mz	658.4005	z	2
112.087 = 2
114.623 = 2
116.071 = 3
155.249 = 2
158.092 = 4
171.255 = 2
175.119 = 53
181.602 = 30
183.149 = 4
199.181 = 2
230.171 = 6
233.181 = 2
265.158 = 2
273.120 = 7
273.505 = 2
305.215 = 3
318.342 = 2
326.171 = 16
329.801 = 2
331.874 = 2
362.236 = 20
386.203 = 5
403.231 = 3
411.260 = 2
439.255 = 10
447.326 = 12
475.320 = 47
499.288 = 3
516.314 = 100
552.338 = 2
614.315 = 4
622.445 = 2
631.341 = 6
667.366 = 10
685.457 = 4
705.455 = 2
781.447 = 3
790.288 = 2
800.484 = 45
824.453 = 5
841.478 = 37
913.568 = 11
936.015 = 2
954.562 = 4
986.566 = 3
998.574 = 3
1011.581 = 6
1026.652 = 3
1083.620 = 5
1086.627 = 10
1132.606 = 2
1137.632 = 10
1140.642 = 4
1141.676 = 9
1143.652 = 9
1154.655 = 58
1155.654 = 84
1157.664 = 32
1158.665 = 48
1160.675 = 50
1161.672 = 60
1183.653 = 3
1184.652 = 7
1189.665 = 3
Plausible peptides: {"[+304.2071]-GIPIDLLDR": "70%", "[+304.2071]-GIPLDLLDR": "30%"}
I/L variants: identical fragment masses.
Ions assigned for the leading candidate: [(112.087, "immonium R-NH3"), (158.092, "y1-NH3"), (175.119, "y1"), (273.120, "y2-NH3"), (305.215, "cleaved tag"), (326.171, "int PID"), (362.236, "b1"), (386.203, "y3-NH3"), (403.231, "y3"), (439.255, "int IPID"), (447.326, "a2"), (475.320, "b2"), (499.288, "y4-NH3"), (516.314, "y4"), (552.338, "int PIDLL"), (614.315, "y5-NH3"), (631.341, "y5"), (667.366, "int PIDLLD"), (685.457, "b4"), (800.484, "b5"), (824.453, "y7-NH3"), (841.478, "y7"), (913.568, "b6"), (954.562, "y8"), (1026.652, "b7"), (1141.676, "b8")]

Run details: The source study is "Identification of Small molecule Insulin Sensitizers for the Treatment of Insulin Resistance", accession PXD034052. Sample species: Mus musculus. Recorded for this sample: multiplex: pooled TMTpro-16plex channels of mixed experimental conditions. Digestion was done with trypsin. Acquired on Orbitrap Eclipse with HCD.